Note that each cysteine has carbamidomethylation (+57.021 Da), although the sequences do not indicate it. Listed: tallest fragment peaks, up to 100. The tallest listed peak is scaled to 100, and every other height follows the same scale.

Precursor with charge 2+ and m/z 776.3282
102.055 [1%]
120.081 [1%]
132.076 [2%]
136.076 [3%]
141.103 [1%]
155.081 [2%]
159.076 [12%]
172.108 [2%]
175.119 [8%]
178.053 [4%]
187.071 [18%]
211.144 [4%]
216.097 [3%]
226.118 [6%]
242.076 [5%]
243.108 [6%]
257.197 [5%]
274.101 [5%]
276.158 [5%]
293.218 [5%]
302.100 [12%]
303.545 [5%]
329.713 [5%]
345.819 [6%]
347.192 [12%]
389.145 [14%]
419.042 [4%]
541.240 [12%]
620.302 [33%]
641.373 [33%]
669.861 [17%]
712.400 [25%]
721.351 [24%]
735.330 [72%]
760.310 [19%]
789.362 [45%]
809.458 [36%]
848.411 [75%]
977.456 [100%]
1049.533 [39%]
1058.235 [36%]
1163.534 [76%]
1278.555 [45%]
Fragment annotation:
| m/z | ion |
|---|---|
| 102.06 | imm. E |
| 159.08 | a2 |
| 187.07 | b2 |
| 274.10 | a3 |
| 276.16 | y2 |
| 302.10 | b3 |
| 347.19 | y3 |
| 389.15 | internal-IDC |
| 620.30 | y5 |
| 735.33 | y6 |
| 848.41 | y7 |
| 977.46 | y8 |
| 1163.53 | y10 |
What it could be:
1. DADSGEEIDCLAEK	confident
Chemical formula: C61H98N16O29S; Monoisotopic mass: 1550.6406 Da; Precursor error: +0.8 ppm; Intensity explained: 51%; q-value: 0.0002; Order not shown by the fragments: D1-A2, G5-E6, C10-L11, E13-K14

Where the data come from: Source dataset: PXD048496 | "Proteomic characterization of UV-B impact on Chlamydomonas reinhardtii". The analysed material came from Chlamydomonas reinhardtii. Conditions of this sample: material: cells, membrane-enriched pellet; treatment: UV-B; time: 16 h; medium: High Salt Medium. The digesting enzyme was trypsin. The spectra were recorded on Q Exactive HF.